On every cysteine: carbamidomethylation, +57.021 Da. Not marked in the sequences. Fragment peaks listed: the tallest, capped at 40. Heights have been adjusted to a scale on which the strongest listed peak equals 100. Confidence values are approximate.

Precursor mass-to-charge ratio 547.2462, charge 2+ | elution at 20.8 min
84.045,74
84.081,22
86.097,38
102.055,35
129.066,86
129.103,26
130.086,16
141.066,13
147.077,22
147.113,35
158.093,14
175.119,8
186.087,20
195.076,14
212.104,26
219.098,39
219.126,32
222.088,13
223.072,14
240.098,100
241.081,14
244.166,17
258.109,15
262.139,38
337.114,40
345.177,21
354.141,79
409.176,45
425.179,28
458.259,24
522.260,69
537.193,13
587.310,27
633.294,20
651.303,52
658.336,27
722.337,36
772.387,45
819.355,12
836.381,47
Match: EQNAELM(ox)DK
ID confidence: secure
Modified residues: oxidation on M7 | Molecular formula: C43H72N12O19S | Calculated mass: 1092.4757 Da | Mass error: +1.9 ppm | Share of listed intensity explained: 72% | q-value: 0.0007 | Measured neutral mass: 1092.478 Da | Residues the ladder does not order: E1-Q2
Interpreted peaks: 84.045 Imm-E-H2O, 84.081 Imm-K-NH3, 86.097 Imm-L/I, 102.055 a1, 129.103 y1-H2O, 130.086 y1-NH3, 147.113 y1, 158.093 internal NA-CO, 186.087 internal NA, 240.098 b2-H2O, 241.081 b2-NH3, 258.109 b2, 262.139 y2, 345.177 y3-CH4SO, 354.141 b3-H2O, 409.176 y3, 425.179 b4-H2O, 458.259 y4-CH4SO, 522.260 y4, 633.294 y5-H2O, 651.303 y5, 658.336 y6-CH4SO, 722.337 y6, 772.387 y7-CH4SO, 819.355 y7-NH3, 836.381 y7

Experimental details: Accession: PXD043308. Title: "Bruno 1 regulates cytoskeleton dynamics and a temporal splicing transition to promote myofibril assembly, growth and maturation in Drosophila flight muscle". Organism: Drosophila melanogaster. Proteins were subjected to digestion with trypsin. Instrument and fragmentation method: Q Exactive HF, HCD.